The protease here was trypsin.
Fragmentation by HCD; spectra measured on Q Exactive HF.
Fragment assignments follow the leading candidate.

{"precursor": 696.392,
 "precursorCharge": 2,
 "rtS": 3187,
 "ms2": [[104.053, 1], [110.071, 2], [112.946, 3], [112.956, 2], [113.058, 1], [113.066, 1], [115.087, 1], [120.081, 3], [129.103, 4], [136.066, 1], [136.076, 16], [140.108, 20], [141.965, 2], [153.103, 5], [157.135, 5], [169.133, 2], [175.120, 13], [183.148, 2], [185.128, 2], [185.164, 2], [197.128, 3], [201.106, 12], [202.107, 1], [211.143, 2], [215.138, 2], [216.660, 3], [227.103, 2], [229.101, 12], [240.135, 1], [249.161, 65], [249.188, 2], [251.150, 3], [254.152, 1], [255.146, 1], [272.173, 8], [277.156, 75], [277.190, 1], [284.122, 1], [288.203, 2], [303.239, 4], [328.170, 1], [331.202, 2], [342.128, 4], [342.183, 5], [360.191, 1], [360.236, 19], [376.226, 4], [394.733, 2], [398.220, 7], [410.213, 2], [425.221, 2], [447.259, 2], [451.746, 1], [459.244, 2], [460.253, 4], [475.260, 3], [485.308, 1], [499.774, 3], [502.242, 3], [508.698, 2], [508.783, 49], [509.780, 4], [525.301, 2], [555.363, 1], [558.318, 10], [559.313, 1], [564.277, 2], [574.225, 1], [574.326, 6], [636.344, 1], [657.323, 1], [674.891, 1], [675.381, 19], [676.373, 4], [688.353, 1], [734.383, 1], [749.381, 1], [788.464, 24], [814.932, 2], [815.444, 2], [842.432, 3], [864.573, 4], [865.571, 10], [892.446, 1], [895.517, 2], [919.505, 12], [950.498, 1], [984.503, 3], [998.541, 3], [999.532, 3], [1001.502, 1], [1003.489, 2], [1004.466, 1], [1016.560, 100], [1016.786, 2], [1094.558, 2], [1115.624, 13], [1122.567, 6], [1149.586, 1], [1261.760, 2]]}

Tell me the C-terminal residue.
R = arginine.

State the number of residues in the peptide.
Residue count: 12.

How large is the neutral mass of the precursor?
First m/z − 1.00728, then × 2: 1390.769 Da.

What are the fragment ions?
175.120 y1+
360.236 y3+
475.260 y4+
574.326 y5+
675.381 y6+
788.464 y7+
394.733 y7++
919.505 y8+
460.253 y8++
1016.560 y9+
508.783 y9++
1115.624 y10+
558.318 y10++
277.156 b2+
376.226 b3+
451.746 y8-NH3++
998.541 y9-H2O+
999.532 y9-NH3+
499.774 y9-H2O++
249.161 a2+
169.133 internal VP-CO
197.128 internal VP
201.106 internal PM-CO
215.138 internal LT
229.101 internal PM
328.170 internal VPM
342.183 internal PML
104.053 imm M
136.076 imm Y

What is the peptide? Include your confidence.
YIVPMLTVDGKR (confident, 99%)